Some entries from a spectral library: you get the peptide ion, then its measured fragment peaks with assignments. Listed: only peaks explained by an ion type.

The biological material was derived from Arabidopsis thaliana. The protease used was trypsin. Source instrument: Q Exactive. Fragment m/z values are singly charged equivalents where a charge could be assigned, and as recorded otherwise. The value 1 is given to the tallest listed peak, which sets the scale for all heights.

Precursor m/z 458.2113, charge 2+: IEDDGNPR
175.1182 (0.142)[y1] 215.1378 (0.553)[a2] 243.1328 (0.181)[b2] 255.1440 (0.206)[y2-17] 272.1694 (0.084)[y2] 443.2336 (0.392)[y4] 558.2603 (0.254)[y5] 673.2867 (1.000)[y6]
802.3271 (0.898)[y7]
Est. probability: 0.99

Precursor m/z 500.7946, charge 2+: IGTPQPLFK
120.0800 (0.129)[Imm-F] 129.1014 (0.086)[y1-18] 130.0853 (0.028)[y1-17] 147.1117 (0.083)[y1] 171.1116 (0.140)[b2] 183.1481 (0.053)[int(PL-28)] 211.1423 (0.047)[int(PL)] 226.1169 (0.179)[int(PQ)]
256.1269 (0.046)[int(GTP)] 272.1592 (0.026)[b3] 294.1791 (0.200)[y2] 358.2099 (0.050)[int(PLF)] 407.2632 (0.029)[y3] 415.7383 (0.058)[y7^2] 504.3147 (0.766)[y4] 729.4230 (1.000)[y6]
812.4619 (0.359)[y7-18] 869.4833 (0.233)[y8-18] 887.4907 (0.252)[y8]
Est. probability: 0.99

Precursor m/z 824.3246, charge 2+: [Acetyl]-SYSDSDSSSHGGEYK
136.0749 (0.351)[Imm-Y] 275.1009 (0.102)[b2-18] 553.2570 (0.199)[y5] 690.3181 (0.185)[y6] 759.8010 (0.185)[y14^2] 815.8108 (0.169)[parent-17^2] 951.4158 (0.236)[y9] 1066.4379 (0.189)[y10]
1268.4977 (0.315)[y12] 1355.5339 (0.146)[y13] 1647.6292 (1.000)[parent]
Est. probability: 0.99

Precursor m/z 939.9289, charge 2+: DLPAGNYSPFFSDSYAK
129.1017 (0.049)[y1-18] 136.0752 (0.093)[Imm-Y] 141.1015 (0.111)[int(PA-28)] 147.1121 (0.097)[y1] 169.0964 (0.179)[int(PA)] 201.1226 (0.191)[a2] 218.1486 (0.074)[y2] 226.1175 (0.120)[int(PAG)]
229.1173 (0.100)[b2] 326.1699 (0.093)[b3] 340.1602 (0.206)[int(PAGN)] 381.2119 (0.060)[y3] 468.2432 (0.167)[y4] 503.2214 (0.125)[int(PAGNY)] 590.2537 (0.084)[int(PAGNYS)] 594.2556 (0.035)[int(PFFSD)]
670.3008 (0.137)[y6] 964.4335 (0.034)[y8] 1061.4912 (0.984)[y9] 1148.5214 (0.785)[y10] 1311.5846 (0.265)[y11] 1425.6196 (0.044)[y12] 1482.6476 (0.179)[y13] 1553.6821 (0.037)[y14]
1632.7194 (0.334)[y15-18] 1650.7346 (1.000)[y15]
Est. probability: 0.99